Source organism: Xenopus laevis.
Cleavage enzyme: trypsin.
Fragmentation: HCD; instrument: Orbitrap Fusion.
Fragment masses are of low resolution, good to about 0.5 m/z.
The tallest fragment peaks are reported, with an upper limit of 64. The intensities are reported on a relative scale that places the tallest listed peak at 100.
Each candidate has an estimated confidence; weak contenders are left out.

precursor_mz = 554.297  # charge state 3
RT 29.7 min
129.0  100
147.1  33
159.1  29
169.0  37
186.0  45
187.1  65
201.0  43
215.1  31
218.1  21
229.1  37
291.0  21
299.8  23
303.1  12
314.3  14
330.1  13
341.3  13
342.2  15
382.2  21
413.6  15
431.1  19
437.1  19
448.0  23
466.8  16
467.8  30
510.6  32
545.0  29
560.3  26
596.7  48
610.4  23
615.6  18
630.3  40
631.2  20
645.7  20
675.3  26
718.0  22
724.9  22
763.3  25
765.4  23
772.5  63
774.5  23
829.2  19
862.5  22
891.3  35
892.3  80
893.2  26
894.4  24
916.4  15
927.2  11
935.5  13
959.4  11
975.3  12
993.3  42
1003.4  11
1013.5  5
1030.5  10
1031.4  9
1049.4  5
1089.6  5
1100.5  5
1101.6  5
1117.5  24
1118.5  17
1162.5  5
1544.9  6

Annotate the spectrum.
y1 +K: 147.1
y3 +SG: 291.0
y6 +PEL: 630.3
y8 +AK: 829.2
y9 +S: 916.4
y10 +N: 1030.5
y11 +S: 1117.5
y12^2 +L: 615.6
y15^2 +DTT: 774.5
b2 +ID: 229.1
b3 +T: 330.1
b4 +T: 431.1
y1-18: 129.0
y2-18: 186.0
y2-17: 187.1
y15-18^2: 765.4
a2: 201.0
y11 isotope: 1118.5

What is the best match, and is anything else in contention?
IDTTLSNSAKPELSGK (99%)

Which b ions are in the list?
b2, b3 and b4.

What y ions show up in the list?
y1, y3, y6, y8, y9, y10, y11, y12 and y15.